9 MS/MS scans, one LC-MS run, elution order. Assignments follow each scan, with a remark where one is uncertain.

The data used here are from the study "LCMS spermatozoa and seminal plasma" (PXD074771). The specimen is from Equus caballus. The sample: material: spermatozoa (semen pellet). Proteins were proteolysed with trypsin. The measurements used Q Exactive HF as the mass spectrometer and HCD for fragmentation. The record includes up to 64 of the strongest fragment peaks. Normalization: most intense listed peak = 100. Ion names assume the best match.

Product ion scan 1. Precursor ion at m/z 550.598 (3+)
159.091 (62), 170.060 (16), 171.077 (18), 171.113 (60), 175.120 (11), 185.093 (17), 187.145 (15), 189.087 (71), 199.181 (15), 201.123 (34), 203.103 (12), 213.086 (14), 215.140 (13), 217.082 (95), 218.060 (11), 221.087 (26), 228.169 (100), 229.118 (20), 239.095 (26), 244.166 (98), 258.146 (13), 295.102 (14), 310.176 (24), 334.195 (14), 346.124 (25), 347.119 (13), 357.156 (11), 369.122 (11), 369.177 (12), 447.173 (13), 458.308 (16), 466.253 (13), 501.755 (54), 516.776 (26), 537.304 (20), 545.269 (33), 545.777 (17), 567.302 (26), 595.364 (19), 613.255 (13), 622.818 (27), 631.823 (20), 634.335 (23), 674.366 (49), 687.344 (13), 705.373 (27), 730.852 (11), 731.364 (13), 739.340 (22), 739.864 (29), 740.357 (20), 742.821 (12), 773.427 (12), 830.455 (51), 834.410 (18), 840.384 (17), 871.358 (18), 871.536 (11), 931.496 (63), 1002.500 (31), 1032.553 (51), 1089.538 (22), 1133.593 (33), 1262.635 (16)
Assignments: 634.335: y5, 705.373: y6, 834.410: y7, 1002.500: y9, 501.755: y9^2, 1089.538: y10, 545.269: y10^2, 347.119: b2, 201.123: y2-17, 159.091: imm W
Match: WC(cam)TISPAEAAK(cam)C(cam)AK (0.35)

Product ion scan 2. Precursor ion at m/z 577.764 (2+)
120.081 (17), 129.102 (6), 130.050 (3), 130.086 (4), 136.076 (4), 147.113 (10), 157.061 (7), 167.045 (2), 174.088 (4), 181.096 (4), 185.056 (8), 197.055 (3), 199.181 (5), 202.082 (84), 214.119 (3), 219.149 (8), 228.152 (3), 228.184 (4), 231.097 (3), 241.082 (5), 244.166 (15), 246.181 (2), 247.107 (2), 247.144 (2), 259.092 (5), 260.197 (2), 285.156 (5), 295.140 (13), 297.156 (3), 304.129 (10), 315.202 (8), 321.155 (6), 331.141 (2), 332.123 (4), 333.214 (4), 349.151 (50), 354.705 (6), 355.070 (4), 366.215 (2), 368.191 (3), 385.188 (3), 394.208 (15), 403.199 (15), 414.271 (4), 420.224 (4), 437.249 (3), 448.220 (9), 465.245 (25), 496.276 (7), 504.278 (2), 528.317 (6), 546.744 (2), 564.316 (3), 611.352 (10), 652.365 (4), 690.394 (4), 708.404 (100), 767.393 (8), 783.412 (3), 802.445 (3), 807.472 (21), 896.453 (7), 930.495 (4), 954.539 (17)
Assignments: 147.113: y1, 246.181: y2, 333.214: y3, 496.276: y4, 652.365: y6, 767.393: y7, 130.050: b1, 259.092: b2, 129.102: y1-18, 130.086: y1-17, 315.202: y3-18, 241.082: b2-18, 231.097: a2, 136.076: imm Y
Match: (fo)-TEEDGVYSVK (0.40)

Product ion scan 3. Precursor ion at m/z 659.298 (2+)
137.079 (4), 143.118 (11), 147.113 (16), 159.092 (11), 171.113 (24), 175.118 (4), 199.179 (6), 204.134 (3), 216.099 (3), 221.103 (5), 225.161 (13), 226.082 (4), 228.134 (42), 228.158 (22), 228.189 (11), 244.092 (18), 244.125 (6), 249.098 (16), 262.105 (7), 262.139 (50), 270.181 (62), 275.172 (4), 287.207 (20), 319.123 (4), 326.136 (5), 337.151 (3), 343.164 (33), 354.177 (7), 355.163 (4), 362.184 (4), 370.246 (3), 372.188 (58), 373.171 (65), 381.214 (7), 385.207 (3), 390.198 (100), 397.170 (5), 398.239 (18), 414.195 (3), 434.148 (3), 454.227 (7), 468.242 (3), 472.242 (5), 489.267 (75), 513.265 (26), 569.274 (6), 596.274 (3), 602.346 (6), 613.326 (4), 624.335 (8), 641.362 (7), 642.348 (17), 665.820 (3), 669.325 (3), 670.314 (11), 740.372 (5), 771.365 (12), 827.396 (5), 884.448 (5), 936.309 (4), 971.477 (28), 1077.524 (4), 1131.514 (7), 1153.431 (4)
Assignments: 175.118: y1, 569.274: y5, 670.314: y6, 771.365: y7, 884.448: y8, 971.477: y9, 1131.514: y10, 434.148: b3, 319.123: a2, 159.092: imm W
Match: WC(cam)SLTTSYSGR (0.85)

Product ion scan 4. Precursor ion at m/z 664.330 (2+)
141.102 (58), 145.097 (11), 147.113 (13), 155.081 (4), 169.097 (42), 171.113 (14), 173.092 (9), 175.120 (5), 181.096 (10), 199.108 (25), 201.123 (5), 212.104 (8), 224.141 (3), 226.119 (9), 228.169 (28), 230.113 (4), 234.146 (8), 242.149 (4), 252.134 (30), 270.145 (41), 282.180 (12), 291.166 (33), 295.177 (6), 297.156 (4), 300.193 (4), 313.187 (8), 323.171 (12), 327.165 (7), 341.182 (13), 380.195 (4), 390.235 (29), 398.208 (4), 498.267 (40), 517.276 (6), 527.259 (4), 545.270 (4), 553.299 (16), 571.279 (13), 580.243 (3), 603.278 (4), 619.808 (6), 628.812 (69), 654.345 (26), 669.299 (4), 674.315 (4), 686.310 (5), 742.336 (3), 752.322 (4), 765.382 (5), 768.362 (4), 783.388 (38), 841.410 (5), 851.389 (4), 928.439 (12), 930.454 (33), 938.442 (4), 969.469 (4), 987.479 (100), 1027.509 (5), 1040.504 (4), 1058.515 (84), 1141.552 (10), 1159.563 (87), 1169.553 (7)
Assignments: 147.113: y1, 234.146: y2, 291.166: y3, 390.235: y4, 553.299: y5, 654.345: y6, 783.388: y7, 930.454: y8, 987.479: y9, 1058.515: y10, 1159.563: y11, 628.812: y12^2, 169.097: b2, 270.145: b3, 341.182: b4, 398.208: b5, 545.270: b6, 674.315: b7, 765.382: y7-18, 969.469: y9-18, 1040.504: y10-18, 1141.552: y11-18, 571.279: y11-18^2, 619.808: y12-18^2, 252.134: b3-18, 323.171: b4-18, 380.195: b5-18, 527.259: b6-18, 141.102: a2, 242.149: a3, 313.187: a4, 517.276: a6, 145.097: TA-28 internal, 155.081: TA-18 internal, 171.113: PT-28 internal, 173.092: TA internal, 181.096: PT-18 internal, 199.108: PT internal, 212.104: TAG-18 internal, 230.113: TAG internal, 327.165: PTAG internal, 603.278: PTAGFE internal
Match: APTAGFETYVGSK (0.75)

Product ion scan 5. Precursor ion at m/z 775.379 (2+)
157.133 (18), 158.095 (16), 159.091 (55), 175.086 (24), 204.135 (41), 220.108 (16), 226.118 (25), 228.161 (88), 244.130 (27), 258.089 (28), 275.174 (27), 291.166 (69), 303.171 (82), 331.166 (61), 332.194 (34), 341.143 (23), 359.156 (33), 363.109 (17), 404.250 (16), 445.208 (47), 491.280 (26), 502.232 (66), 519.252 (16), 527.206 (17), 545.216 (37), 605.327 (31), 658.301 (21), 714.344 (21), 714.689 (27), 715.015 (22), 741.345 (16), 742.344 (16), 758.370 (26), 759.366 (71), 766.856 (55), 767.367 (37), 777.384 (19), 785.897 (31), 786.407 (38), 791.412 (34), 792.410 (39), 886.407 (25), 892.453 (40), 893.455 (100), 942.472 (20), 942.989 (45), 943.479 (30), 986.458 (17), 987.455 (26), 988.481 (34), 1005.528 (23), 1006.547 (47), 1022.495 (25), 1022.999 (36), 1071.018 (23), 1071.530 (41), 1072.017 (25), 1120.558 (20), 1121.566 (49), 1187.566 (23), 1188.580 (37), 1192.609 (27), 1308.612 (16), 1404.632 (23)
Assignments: 204.135: y2, 291.166: y3, 404.250: y4, 491.280: y5, 605.327: y6, 791.412: y7, 892.453: y8, 1005.528: y9, 1120.558: y10, 244.130: b2, 359.156: b3, 545.216: b5, 658.301: b6, 759.366: b7, 226.118: b2-18, 341.143: b3-18, 527.206: b5-18, 741.345: b7-18, 331.166: a3, 766.856: precursor-17^2, 159.091: imm W
Match: (fo)-KSDADLTWNSLSGK (0.80); else KS(fo)DADLTWNSLSGK (0.10)
The fragments leave the site open.

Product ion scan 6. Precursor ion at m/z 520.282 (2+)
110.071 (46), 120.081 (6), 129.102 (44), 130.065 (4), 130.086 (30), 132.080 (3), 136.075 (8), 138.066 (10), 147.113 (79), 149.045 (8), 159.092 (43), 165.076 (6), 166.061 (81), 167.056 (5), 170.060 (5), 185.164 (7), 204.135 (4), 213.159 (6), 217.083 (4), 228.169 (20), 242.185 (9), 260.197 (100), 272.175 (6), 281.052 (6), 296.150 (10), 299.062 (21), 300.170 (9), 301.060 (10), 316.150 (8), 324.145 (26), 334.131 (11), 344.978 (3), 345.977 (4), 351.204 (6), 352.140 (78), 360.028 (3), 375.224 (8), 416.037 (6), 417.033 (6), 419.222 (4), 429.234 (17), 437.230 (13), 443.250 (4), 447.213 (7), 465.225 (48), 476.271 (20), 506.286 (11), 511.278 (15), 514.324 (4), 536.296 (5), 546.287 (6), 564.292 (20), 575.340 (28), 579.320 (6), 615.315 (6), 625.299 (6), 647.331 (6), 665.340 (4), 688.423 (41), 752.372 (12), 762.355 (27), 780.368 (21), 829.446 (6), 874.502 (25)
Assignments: 147.113: y1, 260.197: y2, 375.224: y3, 476.271: y4, 575.340: y5, 688.423: y6, 874.502: y7, 166.061: b1, 352.140: b2, 465.225: b3, 564.292: b4, 665.340: b5, 780.368: b6, 129.102: y1-18, 130.086: y1-17, 242.185: y2-18, 334.131: b2-18, 447.213: b3-18, 546.287: b4-18, 647.331: b5-18, 762.355: b6-18, 138.066: a1, 324.145: a2, 437.230: a3, 536.296: a4, 752.372: a6, 511.278: precursor-18^2, 185.164: LV-28 internal, 213.159: LV internal, 217.083: TD internal, 272.175: WL-28 internal, 300.170: WL internal, 316.150: VTD internal, 429.234: LVTD internal, 110.071: imm H, 159.092: imm W
Match: (fo)-HWLVTDIK (0.85)

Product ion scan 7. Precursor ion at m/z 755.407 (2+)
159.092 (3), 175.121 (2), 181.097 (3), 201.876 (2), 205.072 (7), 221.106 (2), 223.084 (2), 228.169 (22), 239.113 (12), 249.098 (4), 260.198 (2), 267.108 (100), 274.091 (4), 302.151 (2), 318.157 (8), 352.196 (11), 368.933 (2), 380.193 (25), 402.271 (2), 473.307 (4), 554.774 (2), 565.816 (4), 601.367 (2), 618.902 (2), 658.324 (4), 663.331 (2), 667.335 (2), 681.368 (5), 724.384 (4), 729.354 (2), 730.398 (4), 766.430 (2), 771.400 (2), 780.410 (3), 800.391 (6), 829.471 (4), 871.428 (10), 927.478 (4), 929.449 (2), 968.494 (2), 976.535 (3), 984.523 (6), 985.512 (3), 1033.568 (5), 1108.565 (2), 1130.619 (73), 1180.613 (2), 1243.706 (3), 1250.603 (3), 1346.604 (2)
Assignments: 260.198: y2, 402.271: y4, 473.307: y5, 601.367: y6, 730.398: y7, 829.471: y8, 976.535: y9, 1033.568: y10, 1130.619: y11, 565.816: y11^2, 1243.706: y12, 267.108: b2, 380.193: b3, 780.410: b7, 554.774: b10^2, 1250.603: b12, 249.098: b2-18, 663.331: b6-18, 239.113: a2, 352.196: a3, 302.151: PGF internal, 658.324: PGFVEQ internal
Match: (fo)-THLPGFVEQAAALK (0.80); else T(fo)HLPGFVEQAAALK (0.05)
The fragments leave the site open.

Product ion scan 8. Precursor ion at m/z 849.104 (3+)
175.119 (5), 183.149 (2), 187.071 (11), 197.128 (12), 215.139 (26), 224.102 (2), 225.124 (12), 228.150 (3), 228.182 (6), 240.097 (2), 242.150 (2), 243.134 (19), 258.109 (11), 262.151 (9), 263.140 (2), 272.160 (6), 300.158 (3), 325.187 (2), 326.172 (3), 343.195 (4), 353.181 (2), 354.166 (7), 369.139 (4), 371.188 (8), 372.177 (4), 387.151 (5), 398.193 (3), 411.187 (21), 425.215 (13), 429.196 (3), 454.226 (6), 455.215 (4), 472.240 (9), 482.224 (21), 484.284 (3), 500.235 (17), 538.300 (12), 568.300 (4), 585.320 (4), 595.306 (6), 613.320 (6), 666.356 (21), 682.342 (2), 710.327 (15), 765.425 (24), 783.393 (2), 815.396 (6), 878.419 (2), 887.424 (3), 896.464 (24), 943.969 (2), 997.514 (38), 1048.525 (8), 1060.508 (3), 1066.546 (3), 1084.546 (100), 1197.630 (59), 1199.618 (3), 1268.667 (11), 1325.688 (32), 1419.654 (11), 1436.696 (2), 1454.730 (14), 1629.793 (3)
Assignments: 175.119: y1, 1060.508: y8, 1419.654: y11, 710.327: y11^2, 1629.793: y13, 815.396: y13^2, 887.424: y15^2, 943.969: y16^2, 272.160: b3, 878.419: y15-18^2, 896.464: b18-18^2
Match: TAVVSSLLGSPLPFDSHTC(cam)TLWR as its M+1 isotope (0.85)

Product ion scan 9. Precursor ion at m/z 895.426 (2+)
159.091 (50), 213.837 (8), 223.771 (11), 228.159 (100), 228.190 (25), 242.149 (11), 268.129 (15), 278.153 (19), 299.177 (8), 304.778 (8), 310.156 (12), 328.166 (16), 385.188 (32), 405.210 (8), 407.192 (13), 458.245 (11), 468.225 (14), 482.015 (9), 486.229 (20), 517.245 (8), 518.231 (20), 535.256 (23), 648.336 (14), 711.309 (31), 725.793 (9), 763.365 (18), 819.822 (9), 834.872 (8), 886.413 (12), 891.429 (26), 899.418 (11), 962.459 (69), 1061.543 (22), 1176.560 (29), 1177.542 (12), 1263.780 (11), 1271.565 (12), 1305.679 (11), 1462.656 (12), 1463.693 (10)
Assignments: 278.153: y2, 407.192: y3, 535.256: y4, 648.336: y5, 763.365: y6, 891.429: y7, 962.459: y8, 1061.543: y9, 1176.560: y10, 1462.656: y13, 328.166: b2, 385.188: b3, 486.229: b4, 899.418: b8, 517.245: y4-18, 518.231: y4-17, 310.156: b2-18, 468.225: b4-18, 711.309: b6-18, 886.413: precursor-18^2, 242.149: IQ internal, 159.091: imm W
Match: (fo)-LWGTQDVAQDIQEMK (0.90)